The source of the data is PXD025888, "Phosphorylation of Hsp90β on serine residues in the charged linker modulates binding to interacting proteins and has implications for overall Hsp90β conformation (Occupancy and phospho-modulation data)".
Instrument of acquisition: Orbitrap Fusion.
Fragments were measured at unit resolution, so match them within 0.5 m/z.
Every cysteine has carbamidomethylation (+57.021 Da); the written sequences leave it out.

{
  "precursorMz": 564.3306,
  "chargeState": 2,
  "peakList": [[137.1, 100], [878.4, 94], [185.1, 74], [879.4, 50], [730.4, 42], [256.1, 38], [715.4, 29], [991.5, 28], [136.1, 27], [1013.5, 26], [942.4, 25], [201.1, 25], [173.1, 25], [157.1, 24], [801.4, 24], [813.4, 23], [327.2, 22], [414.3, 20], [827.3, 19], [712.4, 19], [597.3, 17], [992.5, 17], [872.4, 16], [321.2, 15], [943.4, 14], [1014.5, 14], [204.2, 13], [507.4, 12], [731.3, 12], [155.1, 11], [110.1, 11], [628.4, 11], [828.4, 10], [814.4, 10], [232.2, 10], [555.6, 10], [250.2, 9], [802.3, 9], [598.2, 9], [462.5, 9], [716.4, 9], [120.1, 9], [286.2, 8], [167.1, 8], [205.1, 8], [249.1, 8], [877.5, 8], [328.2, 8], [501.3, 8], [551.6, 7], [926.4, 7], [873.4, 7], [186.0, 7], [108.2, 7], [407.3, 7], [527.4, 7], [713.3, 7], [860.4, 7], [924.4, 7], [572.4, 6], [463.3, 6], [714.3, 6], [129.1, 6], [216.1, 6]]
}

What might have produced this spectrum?
1. K(+8)IYSTLAGTR(+10) 99%

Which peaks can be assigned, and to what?
878.4 -> y(8), 185.1 -> y(1), 879.4 -> y(8) 13C, 715.4 -> y(7), 991.5 -> y(9), 136.1 -> immonium Y, 414.3 -> y(4), 992.5 -> y(9) 13C, 628.4 -> y(6), 232.2 -> b(2)-H2O, 555.6 -> prec-H2O++, 250.2 -> b(2), 716.4 -> y(7) 13C, 286.2 -> y(2), 167.1 -> y(1)-H2O, 926.4 -> b(9)-NH3, 527.4 -> y(5), 860.4 -> y(8)-H2O

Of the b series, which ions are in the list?
b2.

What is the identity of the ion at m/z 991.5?
It is y(9) at m/z 991.5: the last 9 residues (IYSTLAGTR), charge 1+.

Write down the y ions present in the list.
y1, y2, y4, y5, y6, y7, y8 and y9.